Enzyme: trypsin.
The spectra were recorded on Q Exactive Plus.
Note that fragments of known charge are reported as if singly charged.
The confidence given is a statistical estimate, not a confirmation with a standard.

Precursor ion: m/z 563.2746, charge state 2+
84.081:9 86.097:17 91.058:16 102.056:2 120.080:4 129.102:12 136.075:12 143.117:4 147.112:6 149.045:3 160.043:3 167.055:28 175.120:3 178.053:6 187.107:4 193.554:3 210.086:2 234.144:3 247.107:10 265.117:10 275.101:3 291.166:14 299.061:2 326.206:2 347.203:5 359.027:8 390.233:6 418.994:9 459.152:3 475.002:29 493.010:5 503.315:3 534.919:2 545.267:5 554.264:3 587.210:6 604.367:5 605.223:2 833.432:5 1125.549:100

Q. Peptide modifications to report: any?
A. No reportable modification.

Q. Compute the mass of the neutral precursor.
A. Computed: 1124.535 Da. Method: (m/z − 1.00728) × 2.

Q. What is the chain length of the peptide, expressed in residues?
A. Residues: 10.

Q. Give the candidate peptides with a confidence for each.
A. EYDNTIVGSK (confidence 99%)

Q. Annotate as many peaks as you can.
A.
84.081 → Imm-K-NH3
86.097 → Imm-L/I
102.056 → a1
129.102 → y1-H2O
136.075 → Imm-Y
147.112 → y1
234.144 → y2
265.117 → a2
275.101 → b2-H2O
291.166 → y3
390.233 → y4
503.315 → y5
554.264 → precursor-H2O 2+
604.367 → y6
605.223 → b5-H2O
833.432 → y8

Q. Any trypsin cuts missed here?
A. No site was missed.

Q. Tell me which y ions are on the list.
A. y1, y2, y3, y4, y5, y6 and y8.